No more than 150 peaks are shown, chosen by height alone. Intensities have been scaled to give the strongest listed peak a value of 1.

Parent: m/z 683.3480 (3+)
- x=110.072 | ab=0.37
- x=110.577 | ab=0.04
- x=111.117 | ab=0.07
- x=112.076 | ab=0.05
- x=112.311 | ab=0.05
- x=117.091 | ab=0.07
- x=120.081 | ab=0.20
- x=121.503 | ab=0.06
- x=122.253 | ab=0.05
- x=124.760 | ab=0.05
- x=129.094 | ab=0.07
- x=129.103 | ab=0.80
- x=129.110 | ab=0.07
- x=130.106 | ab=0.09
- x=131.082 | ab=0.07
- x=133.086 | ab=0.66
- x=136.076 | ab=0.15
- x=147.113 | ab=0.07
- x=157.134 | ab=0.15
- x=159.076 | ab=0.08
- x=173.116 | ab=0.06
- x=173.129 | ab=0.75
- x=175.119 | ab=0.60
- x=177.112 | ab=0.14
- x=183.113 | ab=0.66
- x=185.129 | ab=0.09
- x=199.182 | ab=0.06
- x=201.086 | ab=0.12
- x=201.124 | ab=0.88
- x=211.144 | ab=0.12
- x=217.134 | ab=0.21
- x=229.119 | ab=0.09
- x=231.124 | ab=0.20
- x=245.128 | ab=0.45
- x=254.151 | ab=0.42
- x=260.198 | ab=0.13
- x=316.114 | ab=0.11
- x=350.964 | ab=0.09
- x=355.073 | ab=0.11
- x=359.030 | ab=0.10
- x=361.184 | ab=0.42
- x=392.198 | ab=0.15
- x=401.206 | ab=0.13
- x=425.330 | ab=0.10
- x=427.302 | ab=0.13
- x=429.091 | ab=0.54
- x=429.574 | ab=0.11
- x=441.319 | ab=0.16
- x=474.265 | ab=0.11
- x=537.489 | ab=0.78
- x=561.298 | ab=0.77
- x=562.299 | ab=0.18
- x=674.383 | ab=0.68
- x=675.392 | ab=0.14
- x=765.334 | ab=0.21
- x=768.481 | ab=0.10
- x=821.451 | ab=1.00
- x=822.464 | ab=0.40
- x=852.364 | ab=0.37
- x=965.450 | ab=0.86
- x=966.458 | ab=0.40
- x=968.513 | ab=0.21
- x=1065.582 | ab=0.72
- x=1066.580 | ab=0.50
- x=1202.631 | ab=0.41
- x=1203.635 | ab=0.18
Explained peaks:
y1	175.12
y3	361.18
y4	474.27
y5	561.30
y6	674.38
y7	821.45
y8	968.51
y9	1065.58
y10	1202.63
b2	201.12
b4	401.21
b2-H2O	183.11
b3-H2O	254.15
b9-H2O	965.45
a2	173.13
internal-SA-CO	131.08
internal-SA	159.08
internal-AE	201.09
internal-PF-CO	217.13
internal-PF	245.13
internal-AED	316.11
internal-PFF	392.20
imm. H	110.07
imm. F	120.08
y5 13C	562.30
y6 13C	675.39
b9-H2O 13C	966.46
y9 13C	1066.58
y10 13C	1203.64
What it could be:
1. ISAEDAMKHPFFLSLGER | high
PTMs: none; Chemical formula: C92H142N24O27S; Error: +1.2 ppm; Bond coverage: 11 of 17; Observed mass: 2047.022 Da; Order taken from the database: I1-S2, A3-E4, D5-K8, G16-E17

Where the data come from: This one is from Homo sapiens. Protease for the digest: trypsin. Fragmentation = HCD.